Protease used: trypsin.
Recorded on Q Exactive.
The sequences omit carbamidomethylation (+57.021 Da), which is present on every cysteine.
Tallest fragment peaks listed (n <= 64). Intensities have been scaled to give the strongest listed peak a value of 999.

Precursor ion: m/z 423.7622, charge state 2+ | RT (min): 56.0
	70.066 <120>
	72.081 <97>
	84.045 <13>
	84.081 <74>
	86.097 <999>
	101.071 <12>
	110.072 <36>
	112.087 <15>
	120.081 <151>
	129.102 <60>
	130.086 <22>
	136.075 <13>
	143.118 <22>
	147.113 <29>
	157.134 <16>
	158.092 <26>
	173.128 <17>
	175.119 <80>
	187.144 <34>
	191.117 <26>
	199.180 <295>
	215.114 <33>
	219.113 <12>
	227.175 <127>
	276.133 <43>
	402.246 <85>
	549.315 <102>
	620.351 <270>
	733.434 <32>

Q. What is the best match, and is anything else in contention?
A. LLAFGLGR
Confidence in the match: 99%

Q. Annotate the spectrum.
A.
- y(1), 175.119
- y(4), 402.246
- y(5), 549.315
- y(6), 620.351
- y(7), 733.434
- b(2), 227.175
- y(1)-NH3, 158.092
- y(2)-NH3, 215.114
- a(2), 199.180
- int. AF-CO, 191.117
- int. AF, 219.113
- int. AFG, 276.133
- immonium L/I, 86.097
- immonium R-NH3, 112.087
- immonium F, 120.081

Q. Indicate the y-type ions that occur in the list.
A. y1, y4, y5, y6 and y7.

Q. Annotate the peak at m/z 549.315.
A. m/z 549.315 is identified as y(5), representing the last 5 residues (FGLGR), charge 1+.